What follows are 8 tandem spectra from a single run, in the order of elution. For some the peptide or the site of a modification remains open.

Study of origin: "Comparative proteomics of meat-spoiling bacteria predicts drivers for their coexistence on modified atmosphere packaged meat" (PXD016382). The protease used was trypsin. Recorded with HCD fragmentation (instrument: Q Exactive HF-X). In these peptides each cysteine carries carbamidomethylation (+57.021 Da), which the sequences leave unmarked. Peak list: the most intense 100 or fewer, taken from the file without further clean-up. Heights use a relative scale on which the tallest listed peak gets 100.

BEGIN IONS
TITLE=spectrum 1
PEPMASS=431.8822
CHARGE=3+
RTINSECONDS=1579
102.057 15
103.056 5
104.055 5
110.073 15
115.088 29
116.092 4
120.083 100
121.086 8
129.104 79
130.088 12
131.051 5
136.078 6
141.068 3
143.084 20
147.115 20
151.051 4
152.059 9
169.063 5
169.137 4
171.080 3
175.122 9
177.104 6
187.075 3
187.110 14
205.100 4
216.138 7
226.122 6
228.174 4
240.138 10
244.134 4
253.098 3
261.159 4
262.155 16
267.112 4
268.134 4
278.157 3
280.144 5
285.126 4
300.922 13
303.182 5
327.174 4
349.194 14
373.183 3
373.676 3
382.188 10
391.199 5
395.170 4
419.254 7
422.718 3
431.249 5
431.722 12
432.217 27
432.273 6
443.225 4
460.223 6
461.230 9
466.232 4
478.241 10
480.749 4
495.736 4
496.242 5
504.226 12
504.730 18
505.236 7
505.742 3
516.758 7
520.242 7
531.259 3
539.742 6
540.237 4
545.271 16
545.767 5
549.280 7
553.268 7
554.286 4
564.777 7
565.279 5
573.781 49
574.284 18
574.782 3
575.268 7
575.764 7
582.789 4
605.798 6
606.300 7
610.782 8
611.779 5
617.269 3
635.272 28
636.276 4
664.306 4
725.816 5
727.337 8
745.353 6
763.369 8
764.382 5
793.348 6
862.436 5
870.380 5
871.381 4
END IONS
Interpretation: FGGTS[-18.0106]VKDEESR, 75% / FGGT[-18.0106]SVKDEESR, 10%
The peaks do not settle the modification site.
Precursor neutral mass: 1292.625 Da
Assigned peaks (first sequence): 102.057 (imm(E)), 120.083 (imm(F)), 121.086 (imm(F) 13C), 175.122 (y1), 177.104 (a2), 205.100 (b2), 262.155 (y2), 285.126 (int. GGTS[-18.0106]), 327.174 (int. GTS[-18.0106]V), 373.183 (y3-H2O), 373.676 (y6-NH3++), 382.188 (y6++), 391.199 (y3), 422.718 (y7-H2O++), 466.232 (y8++), 516.758 (y9++), 520.242 (y4), 531.259 (b6), 545.271 (y10++), 564.777 (y11-H2O++), 565.279 (y11-H2O++ 13C), 573.781 (y11++), 574.284 (y11++ 13C), 574.782 (y11++ 13C2), 617.269 (y5-H2O), 635.272 (y5), 636.276 (y5 13C), 745.353 (y6-H2O), 763.369 (y6), 862.436 (y7)

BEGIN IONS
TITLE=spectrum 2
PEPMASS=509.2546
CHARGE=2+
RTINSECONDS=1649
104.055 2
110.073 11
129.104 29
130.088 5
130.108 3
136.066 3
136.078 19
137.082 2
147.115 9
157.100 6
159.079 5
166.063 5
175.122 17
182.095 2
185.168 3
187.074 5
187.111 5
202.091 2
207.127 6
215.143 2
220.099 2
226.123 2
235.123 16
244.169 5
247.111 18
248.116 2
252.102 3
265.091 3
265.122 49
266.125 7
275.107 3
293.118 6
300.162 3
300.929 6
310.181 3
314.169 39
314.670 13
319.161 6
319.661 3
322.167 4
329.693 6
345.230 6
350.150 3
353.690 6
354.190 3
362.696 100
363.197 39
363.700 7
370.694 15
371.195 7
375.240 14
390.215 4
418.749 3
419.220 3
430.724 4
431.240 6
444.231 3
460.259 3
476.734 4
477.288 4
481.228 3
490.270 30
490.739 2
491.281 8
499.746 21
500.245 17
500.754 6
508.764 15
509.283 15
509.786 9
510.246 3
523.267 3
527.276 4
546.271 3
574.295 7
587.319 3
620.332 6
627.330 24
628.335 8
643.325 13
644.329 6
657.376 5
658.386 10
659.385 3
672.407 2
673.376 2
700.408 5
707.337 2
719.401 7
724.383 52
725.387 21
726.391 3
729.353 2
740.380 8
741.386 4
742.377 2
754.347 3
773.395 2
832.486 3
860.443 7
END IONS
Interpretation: EYPHDSLR with an M+1 precursor, 99%
Monoisotopic mass: 1015.4723 Da | Precursor neutral mass: 1016.495 Da (M+1 peak) | Order taken from the database: S6-L7
Assigned peaks: 110.073 (imm(H)), 136.078 (imm(Y)), 137.082 (imm(Y) 13C), 175.122 (y1), 207.127 (int. PH-CO), 235.123 (int. PH), 265.122 (a2), 266.125 (a2 13C), 275.107 (b2-H2O), 293.118 (b2), 314.169 (y5++), 314.670 (y5++ 13C), 350.150 (int. PHD), 353.690 (y6-H2O++), 354.190 (y6-H2O++ 13C), 362.696 (y6++), 363.197 (y6++ 13C), 363.700 (y6++ 13C2), 375.240 (y3), 444.231 (y7++), 490.270 (y4), 499.746 (parent-H2O++), 500.245 (parent-H2O++ 13C), 627.330 (y5), 628.335 (y5 13C), 724.383 (y6), 725.387 (y6 13C), 726.391 (y6 13C2)

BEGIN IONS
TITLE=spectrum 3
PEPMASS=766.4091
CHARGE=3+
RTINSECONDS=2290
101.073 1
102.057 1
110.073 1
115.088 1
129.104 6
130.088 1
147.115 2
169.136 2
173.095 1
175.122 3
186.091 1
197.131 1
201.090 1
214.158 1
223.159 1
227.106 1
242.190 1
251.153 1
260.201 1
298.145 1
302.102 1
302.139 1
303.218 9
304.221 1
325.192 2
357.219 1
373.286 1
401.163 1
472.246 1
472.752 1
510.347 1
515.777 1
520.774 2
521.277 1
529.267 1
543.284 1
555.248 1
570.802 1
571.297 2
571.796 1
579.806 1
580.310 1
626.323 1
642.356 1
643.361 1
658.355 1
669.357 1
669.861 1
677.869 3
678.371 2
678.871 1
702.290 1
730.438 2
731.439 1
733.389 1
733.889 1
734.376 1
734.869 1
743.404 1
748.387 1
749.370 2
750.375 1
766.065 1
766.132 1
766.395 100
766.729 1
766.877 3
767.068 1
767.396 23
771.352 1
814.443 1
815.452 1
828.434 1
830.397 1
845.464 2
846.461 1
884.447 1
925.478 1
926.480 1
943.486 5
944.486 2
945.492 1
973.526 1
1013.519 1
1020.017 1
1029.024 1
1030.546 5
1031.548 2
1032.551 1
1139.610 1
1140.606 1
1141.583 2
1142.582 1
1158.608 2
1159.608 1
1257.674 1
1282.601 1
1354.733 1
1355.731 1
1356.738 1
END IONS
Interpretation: LKDGEVTAEPVQGQN[+0.9840]GYHIIK, 99%
Monoisotopic mass: 2296.1699 Da | Precursor mass error: +15.5 ppm | Precursor neutral mass: 2296.205 Da | Order taken from the database: L1-K2, G4-E5, G16-Y17
Assigned peaks: 101.073 (imm(Q)), 102.057 (imm(E)), 110.073 (imm(H)), 129.104 (y1-H2O), 130.088 (y1-NH3), 147.115 (y1), 169.136 (int. PV-CO), 173.095 (int. TA), 186.091 (int. QG), 197.131 (int. PV), 201.090 (int. AE), 223.159 (int. HI-CO), 227.106 (int. EP), 242.190 (b2), 251.153 (int. HI), 260.201 (y2), 298.145 (int. AEP), 302.102 (int. DGE), 302.139 (int. TAE), 325.192 (int. PVQ), 357.219 (b3), 373.286 (y3), 472.246 (b9++), 472.752 (b9++ 13C), 510.347 (y4), 515.777 (y9++), 520.774 (b10++), 521.277 (b10++ 13C), 543.284 (b5), 571.297 (y10-NH3++), 571.796 (y10-NH3++ 13C), 579.806 (y10++), 580.310 (y10++ 13C), 642.356 (b6), 643.361 (b6 13C), 669.357 (y12-NH3++), 669.861 (y12-NH3++ 13C), 677.869 (y12++), 678.371 (y12++ 13C), 678.871 (y12++ 13C2), 730.438 (y6), 731.439 (y6 13C), 733.389 (y13-H2O++), 733.889 (y13-H2O++ 13C), 743.404 (b7), 814.443 (b8), 815.452 (b8 13C), 828.434 (y15++), 845.464 (y7), 846.461 (y7 13C), 925.478 (b9-H2O), 926.480 (b9-H2O 13C), 943.486 (b9), 944.486 (b9 13C), 945.492 (b9 13C2), 973.526 (y8), 1013.519 (y9-NH3), 1030.546 (y9), 1031.548 (y9 13C), 1032.551 (y9 13C2), 1139.610 (b11), 1140.606 (b11 13C), 1141.583 (y10-NH3), 1142.582 (y10-NH3 13C), 1158.608 (y10), 1159.608 (y10 13C), 1257.674 (y11), 1354.733 (y12), 1355.731 (y12 13C), 1356.738 (y12 13C2)

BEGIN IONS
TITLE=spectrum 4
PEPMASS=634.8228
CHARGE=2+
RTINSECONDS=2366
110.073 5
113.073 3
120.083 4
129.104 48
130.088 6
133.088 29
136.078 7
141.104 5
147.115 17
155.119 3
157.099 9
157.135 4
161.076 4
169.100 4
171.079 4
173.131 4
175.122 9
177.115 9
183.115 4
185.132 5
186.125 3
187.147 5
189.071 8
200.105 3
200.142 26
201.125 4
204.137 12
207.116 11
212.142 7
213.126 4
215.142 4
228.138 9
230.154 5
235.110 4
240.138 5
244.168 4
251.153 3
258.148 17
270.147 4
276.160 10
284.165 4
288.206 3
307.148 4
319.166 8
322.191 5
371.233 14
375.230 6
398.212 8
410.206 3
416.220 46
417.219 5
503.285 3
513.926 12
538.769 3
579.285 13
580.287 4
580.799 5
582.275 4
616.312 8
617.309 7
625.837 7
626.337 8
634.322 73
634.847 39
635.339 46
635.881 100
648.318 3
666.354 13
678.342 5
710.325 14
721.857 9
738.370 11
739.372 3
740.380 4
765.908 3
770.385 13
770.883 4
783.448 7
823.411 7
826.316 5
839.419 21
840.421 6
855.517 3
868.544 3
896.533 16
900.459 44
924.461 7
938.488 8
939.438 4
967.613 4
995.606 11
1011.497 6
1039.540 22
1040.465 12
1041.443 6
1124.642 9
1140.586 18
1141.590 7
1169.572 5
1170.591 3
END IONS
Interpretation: VGTSTLMYPN[+0.9840]GK, 99%
Monoisotopic mass: 1267.6118 Da | Precursor mass error: +15.1 ppm | Precursor neutral mass: 1267.631 Da | Order taken from the database: none
Assigned peaks: 129.104 (a2), 130.088 (y1-NH3), 136.078 (imm(Y)), 147.115 (y1), 157.099 (b2), 186.125 (y2-H2O), 204.137 (y2), 230.154 (a3), 240.138 (b3-H2O), 258.148 (b3), 319.166 (y3), 398.212 (y4-H2O), 416.220 (y4), 579.285 (y5), 580.287 (y5 13C), 710.325 (y6), 823.411 (y7), 924.461 (y8), 1011.497 (y9), 1169.572 (y11)

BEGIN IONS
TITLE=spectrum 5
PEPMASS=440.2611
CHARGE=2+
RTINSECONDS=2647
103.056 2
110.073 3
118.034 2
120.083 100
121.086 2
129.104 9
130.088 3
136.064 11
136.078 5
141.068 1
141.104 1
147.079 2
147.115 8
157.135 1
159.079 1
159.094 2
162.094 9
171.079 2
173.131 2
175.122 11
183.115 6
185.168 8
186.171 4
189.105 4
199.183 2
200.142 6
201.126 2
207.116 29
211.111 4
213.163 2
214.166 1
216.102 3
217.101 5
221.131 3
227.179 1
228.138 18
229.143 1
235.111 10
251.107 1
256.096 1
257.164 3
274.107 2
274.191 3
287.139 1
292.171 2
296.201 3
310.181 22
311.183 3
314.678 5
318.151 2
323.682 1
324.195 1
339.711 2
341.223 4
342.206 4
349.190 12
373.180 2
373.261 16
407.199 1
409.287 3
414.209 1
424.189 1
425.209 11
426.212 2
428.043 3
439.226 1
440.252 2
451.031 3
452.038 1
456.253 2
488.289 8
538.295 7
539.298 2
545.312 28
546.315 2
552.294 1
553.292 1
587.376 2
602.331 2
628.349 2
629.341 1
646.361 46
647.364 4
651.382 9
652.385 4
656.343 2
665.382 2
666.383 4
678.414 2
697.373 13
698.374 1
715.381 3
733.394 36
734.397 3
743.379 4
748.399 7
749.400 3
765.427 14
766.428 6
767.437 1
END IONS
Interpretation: INLIDYK with an M+1 precursor, 99%
Monoisotopic mass: 877.4909 Da | Precursor neutral mass: 878.508 Da (M+1 peak) | Order taken from the database: none
Assigned peaks: 129.104 (y1-H2O), 130.088 (y1-NH3), 136.078 (imm(Y)), 147.115 (y1), 200.142 (a2), 211.111 (b2-NH3), 228.138 (b2), 229.143 (b2 13C), 292.171 (y2-H2O), 310.181 (y2), 311.183 (y2 13C), 324.195 (b3-NH3), 341.223 (b3), 342.206 (int. LID), 407.199 (y3-H2O), 425.209 (y3), 426.212 (y3 13C), 456.253 (int. NLID), 538.295 (y4), 539.298 (y4 13C), 651.382 (y5), 652.385 (y5 13C), 715.381 (b6-NH3), 748.399 (y6-NH3), 749.400 (y6-NH3 13C), 765.427 (y6), 766.428 (y6 13C), 767.437 (y6 13C2)

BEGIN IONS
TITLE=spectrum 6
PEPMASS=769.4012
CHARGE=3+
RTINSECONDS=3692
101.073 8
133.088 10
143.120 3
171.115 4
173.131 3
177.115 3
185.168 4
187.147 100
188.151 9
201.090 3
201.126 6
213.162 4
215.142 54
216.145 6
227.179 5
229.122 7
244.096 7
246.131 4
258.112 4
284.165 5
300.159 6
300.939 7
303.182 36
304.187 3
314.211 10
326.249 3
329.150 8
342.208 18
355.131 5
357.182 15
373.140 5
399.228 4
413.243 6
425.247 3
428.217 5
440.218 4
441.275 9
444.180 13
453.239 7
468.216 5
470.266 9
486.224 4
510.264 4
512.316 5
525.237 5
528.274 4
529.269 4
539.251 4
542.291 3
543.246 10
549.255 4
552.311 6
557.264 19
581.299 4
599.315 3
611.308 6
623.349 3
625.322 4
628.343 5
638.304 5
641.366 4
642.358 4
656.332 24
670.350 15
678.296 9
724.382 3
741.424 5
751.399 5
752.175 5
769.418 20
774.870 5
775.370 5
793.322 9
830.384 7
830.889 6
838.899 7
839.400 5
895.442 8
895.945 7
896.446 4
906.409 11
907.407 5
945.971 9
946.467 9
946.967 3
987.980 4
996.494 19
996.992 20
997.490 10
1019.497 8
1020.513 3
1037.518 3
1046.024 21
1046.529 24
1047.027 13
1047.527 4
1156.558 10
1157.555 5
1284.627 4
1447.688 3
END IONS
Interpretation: TIVTTLQTYQHILDEMDQR with an M+1 precursor, 99%
Monoisotopic mass: 2304.1420 Da | Precursor neutral mass: 2305.182 Da (M+1 peak) | Order taken from the database: T1-I2, M16-D17, Q18-R19
Assigned peaks: 101.073 (imm(Q)), 173.131 (int. VT-CO), 185.168 (int. IV-CO), 187.147 (a2), 188.151 (a2 13C), 201.126 (int. VT), 213.162 (int. IV), 215.142 (b2), 216.145 (b2 13C), 227.179 (int. IL), 229.122 (int. LD), 244.096 (int. DQ), 303.182 (y2), 304.187 (y2 13C), 314.211 (b3), 342.208 (int. ILD), 549.255 (y4), 678.296 (y5), 774.870 (y12++), 775.370 (y12++ 13C), 793.322 (y6), 830.384 (y13-NH3++), 830.889 (y13-NH3++ 13C), 838.899 (y13++), 839.400 (y13++ 13C), 895.442 (y14++), 895.945 (y14++ 13C), 896.446 (y14++ 13C2), 906.409 (y7), 907.407 (y7 13C), 945.971 (y15++), 946.467 (y15++ 13C), 946.967 (y15++ 13C2), 987.980 (y16-NH3++), 996.494 (y16++), 996.992 (y16++ 13C), 997.490 (y16++ 13C2), 1019.497 (y8), 1046.024 (y17++), 1046.529 (y17++ 13C), 1047.027 (y17++ 13C2), 1047.527 (y17++ 13C3), 1156.558 (y9), 1157.555 (y9 13C), 1284.627 (y10), 1447.688 (y11)

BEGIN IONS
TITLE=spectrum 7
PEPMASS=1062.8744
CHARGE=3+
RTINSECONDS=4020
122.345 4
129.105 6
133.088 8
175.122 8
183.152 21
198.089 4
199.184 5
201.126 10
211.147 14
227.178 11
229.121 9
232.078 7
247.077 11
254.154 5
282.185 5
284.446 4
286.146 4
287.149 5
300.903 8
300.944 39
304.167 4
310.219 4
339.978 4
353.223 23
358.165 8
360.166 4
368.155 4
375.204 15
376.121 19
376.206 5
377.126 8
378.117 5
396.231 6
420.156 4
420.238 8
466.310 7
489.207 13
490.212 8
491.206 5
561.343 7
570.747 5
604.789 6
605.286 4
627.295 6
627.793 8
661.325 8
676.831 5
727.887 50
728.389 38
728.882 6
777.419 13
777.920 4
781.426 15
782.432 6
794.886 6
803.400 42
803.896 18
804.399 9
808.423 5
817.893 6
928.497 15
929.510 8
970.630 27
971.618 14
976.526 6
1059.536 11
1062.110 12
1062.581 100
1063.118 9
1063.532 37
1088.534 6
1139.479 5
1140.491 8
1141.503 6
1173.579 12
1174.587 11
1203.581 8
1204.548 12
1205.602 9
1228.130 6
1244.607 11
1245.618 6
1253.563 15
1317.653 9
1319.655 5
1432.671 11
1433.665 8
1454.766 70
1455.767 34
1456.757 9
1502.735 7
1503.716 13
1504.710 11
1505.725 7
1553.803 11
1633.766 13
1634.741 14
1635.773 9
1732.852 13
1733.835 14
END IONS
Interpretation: VEGMEAHGNSQIVN[-17.0265]AIVPLANMFGYATTLR, 40%
Precursor neutral mass: 3185.601 Da
Assigned peaks: 175.122 (y1), 201.126 (a2), 229.121 (b2), 282.185 (int. PLA), 286.146 (b3), 396.231 (int. PLAN), 561.343 (y5), 570.747 (b11++), 627.295 (b12++), 627.793 (b12++ 13C), 676.831 (b13++), 727.887 (y13++), 728.389 (y13++ 13C), 777.419 (y14++), 777.920 (y14++ 13C), 781.426 (y7), 782.432 (y7 13C), 928.497 (y8), 1059.536 (y9), 1140.491 (b11), 1141.503 (b11 13C), 1173.579 (y10), 1174.587 (y10 13C), 1203.581 (b23++), 1244.607 (y11), 1245.618 (y11 13C), 1253.563 (b12), 1454.766 (y13), 1455.767 (y13 13C), 1553.803 (y14), 1633.766 (b16), 1732.852 (b17)

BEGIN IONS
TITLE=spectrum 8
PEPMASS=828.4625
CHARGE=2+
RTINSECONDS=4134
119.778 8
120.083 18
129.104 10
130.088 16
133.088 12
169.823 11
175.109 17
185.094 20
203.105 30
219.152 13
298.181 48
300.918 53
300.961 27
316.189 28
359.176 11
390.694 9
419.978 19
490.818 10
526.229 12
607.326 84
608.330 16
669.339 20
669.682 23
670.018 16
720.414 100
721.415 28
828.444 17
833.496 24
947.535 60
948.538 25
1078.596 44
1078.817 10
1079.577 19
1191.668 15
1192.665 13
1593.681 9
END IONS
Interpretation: TTYINLDILGKM[+15.9949]GAK with an M+2 precursor, 80%
Precursor neutral mass: 1654.910 Da (M+2 peak)
Assigned peaks: 129.104 (y1-H2O), 130.088 (y1-NH3), 175.109 (a2), 185.094 (b2-H2O), 203.105 (b2), 607.326 (y6), 608.330 (y6 13C), 720.414 (y7), 721.415 (y7 13C), 833.496 (y8)